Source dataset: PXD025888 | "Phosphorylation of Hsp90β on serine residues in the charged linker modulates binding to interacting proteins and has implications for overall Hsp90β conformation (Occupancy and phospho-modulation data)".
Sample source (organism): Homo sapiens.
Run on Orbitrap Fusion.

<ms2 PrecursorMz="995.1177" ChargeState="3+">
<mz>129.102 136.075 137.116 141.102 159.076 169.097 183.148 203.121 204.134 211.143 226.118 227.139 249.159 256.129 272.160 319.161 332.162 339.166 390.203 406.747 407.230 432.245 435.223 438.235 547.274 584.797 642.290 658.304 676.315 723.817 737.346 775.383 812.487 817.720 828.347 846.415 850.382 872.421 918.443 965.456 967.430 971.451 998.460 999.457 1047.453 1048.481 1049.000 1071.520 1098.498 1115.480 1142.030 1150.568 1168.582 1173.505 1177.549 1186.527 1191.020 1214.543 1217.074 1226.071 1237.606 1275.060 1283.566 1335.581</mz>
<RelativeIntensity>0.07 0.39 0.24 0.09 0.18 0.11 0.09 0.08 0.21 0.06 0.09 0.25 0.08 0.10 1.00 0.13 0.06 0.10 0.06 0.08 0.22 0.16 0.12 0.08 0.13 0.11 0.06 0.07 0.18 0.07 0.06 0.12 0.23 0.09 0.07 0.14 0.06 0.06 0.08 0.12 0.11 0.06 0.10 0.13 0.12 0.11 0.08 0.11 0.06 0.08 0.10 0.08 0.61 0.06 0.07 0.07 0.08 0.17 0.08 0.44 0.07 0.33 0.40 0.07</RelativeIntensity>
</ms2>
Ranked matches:
1. TGLYPASTVC(+57.02)PTREDS(+79.97)PPQAVEDLDGK | strong
Precursor mass error: -0.2 ppm; Share of listed intensity explained: 64%; Cleavages seen: 15 of 26; Source protein: Erythroid transcription factor (GATA1, P15976); Protein positions: 101-127; Protein's organism: Homo sapiens; Measured neutral mass: 2982.331 Da; Order not fixed by the main ion series: T1-G2, P5-A6, S7-V9, P11-D15, P17-Q19, G26-K27
Peak annotations:
129.102  y1-H2O
136.075  Imm-Y
141.102  int(PA-CO)
159.076  b2
169.097  int(PA)
204.134  y2
226.118  int(PQ)
256.129  int(PAS)
272.160  b3
319.161  y3
332.162  int(YPA)
407.230  a4
432.245  y4
435.223  b4
547.274  y5
584.797  y11(2+)
658.304  y6-H2O
676.315  y6
775.383  y7
846.415  y8
918.443  y17-H3PO4(2+)
967.430  y17(2+)
998.460  y18-H3PO4(2+)
1047.453  y18(2+)
1142.030  y21-H3PO4(2+)
1150.568  y11-H2O
1168.582  y11
1177.549  y22-H3PO4(2+)
1191.020  y21(2+)
1226.071  y23-H3PO4(2+)
1237.606  y12-H3PO4
1275.060  y23(2+)
1335.581  y12